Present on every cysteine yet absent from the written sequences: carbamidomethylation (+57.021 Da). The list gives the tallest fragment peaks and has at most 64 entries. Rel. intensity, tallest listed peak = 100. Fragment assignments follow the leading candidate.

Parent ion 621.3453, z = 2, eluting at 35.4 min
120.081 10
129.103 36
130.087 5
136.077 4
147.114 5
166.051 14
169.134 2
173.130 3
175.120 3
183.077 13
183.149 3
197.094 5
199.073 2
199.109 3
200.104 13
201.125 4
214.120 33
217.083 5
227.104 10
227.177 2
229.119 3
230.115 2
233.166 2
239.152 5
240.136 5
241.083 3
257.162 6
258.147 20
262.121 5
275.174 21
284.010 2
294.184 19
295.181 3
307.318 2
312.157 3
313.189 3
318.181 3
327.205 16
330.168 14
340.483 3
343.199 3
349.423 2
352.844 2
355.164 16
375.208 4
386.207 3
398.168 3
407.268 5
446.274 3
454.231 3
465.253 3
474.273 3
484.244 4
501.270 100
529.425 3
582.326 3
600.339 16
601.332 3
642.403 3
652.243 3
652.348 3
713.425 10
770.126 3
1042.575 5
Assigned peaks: 129.103 = y1-H2O, 130.087 = y1-NH3, 147.114 = y1, 183.077 = b2-NH3, 199.073 = internal-SQ[Deamidated]-H2O, 199.109 = internal-PE-CO, 200.104 = b2, 217.083 = internal-SQ[Deamidated], 227.104 = internal-PE, 227.177 = internal-LL, 257.162 = y2-H2O, 258.147 = y2-NH3, 275.174 = y2, 312.157 = internal-SQ[Deamidated]L-H2O, 330.168 = internal-SQ[Deamidated]L, 355.164 = internal-PEQ, 386.207 = y3-H2O, 398.168 = b4-H2O, 454.231 = internal-VPEQ, 484.244 = y4-NH3, 501.270 = y4, 582.326 = y5-H2O, 600.339 = y5, 713.425 = y6
ID: AQSQ[Deamidated]LLVPEQK
Conf.: confident
Alternative assignments: nothing close
Modifications: deamidation on Q4; Elemental formula: C54H92N14O19; Precursor mass error: +7.8 ppm; Intensity explained: 61%; Observed mass: 1240.676 Da; Residues whose order the peaks leave open: A1-Q2, S3-L5, P8-E9

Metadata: The analysed material came from Homo sapiens. Digestion of the proteins employed trypsin. Fragmentation type: HCD.